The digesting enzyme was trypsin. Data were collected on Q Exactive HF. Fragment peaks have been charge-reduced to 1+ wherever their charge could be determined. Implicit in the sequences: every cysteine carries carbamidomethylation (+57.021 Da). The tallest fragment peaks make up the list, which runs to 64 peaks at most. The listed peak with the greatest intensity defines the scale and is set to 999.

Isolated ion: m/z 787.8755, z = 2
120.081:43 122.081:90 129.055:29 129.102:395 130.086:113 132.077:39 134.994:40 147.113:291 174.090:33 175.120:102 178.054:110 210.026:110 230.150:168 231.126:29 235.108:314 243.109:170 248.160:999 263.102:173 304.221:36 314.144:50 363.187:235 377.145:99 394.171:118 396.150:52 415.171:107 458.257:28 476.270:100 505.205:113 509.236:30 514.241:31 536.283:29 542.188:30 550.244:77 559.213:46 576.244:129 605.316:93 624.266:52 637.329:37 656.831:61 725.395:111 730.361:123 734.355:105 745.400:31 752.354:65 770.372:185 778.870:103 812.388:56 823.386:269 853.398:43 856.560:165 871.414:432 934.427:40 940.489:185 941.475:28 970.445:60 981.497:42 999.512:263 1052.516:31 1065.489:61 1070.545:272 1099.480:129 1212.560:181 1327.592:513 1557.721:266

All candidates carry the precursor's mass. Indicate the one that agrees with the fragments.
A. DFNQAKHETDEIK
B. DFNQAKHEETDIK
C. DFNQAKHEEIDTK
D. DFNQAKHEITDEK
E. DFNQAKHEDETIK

C fits best. Count of matched b and y ions: 13 for A, 16 for B, 20 for C, 13 for D and 13 for E.

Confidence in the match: 99%
Fragment assignments: 120.081 imm. F | 129.102 y1-H2O | 130.086 y1-NH3 | 147.113 y1 | 230.150 y2-H2O | 235.108 a2 | 243.109 internal NQ | 248.160 y2 | 263.102 b2 | 314.144 internal NQA | 363.187 y3 | 377.145 b3 | 396.150 internal HEE | 458.257 y4-H2O | 476.270 y4 | 505.205 b4 | 509.236 internal HEEI | 550.244 b9^2 | 559.213 b5-NH3 | 576.244 b5 | 605.316 y5 | 656.831 y11^2 | 730.361 y12^2 | 734.355 y6 | 778.870 precursor-H2O^2 | 823.386 b7-H2O | 853.398 y7-H2O | 871.414 y7 | 970.445 b8 | 981.497 y8-H2O | 999.512 y8 | 1070.545 y9 | 1099.480 b9 | 1212.560 b10 | 1327.592 b11